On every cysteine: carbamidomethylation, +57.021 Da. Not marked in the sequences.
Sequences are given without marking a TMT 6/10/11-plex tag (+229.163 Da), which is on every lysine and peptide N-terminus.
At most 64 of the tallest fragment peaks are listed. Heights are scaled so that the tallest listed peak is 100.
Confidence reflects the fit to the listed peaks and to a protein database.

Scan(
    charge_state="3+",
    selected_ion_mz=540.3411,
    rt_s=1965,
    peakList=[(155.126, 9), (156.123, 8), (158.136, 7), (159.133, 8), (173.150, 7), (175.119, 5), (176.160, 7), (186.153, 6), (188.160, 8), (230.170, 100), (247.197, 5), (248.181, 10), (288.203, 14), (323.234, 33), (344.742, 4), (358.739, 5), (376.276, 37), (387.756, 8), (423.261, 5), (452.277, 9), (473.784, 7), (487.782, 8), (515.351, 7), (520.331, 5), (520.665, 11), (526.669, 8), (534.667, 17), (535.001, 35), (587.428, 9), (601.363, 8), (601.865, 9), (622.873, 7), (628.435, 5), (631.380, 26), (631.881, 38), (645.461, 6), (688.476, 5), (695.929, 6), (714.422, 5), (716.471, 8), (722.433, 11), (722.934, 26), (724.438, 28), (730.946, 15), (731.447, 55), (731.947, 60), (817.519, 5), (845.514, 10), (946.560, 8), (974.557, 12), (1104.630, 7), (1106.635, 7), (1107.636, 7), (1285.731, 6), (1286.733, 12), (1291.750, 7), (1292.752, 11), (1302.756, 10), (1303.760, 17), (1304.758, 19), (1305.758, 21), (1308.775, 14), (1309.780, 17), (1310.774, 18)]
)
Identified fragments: [(376.28, "y1+"), (645.46, "y3+"), (323.23, "y3++"), (387.76, "y4++"), (452.28, "y5++"), (587.43, "b1+"), (716.47, "b2+"), (358.74, "b2++"), (845.51, "b3+"), (423.26, "b3++"), (974.56, "b4+"), (487.78, "b4++"), (515.35, "y2-NH3+"), (628.44, "y3-NH3+"), (688.48, "a2+"), (817.52, "a3+"), (946.56, "a4+"), (534.67, "precursor-NH3+++"), (230.17, "intact tag")]
Best candidate: KEEELRK
Confidence: 0.60
Could also be: KEEEIRK (prob. 0.35)
Neutral mass: 1618.001 Da

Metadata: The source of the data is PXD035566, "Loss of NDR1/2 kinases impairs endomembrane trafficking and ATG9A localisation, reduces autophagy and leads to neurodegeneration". The sample was sourced from Mus musculus. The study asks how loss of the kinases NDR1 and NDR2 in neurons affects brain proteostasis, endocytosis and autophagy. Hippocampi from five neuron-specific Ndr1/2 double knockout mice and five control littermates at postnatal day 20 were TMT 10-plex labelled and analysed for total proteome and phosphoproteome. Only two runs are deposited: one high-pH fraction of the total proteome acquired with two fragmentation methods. The sample: strain: C57BL/6J background; material: hippocampus; time: postnatal day 20; extract: total proteome (phospho-enrichment flow-through), high-pH reversed-phase fraction; tmt mix: 5 control and 5 Ndr1/2 double knockout hippocampi; fraction: high-pH fraction 4. Protein cleavage by trypsin. The instrument was Orbitrap Eclipse, and the fragmentation method was HCD.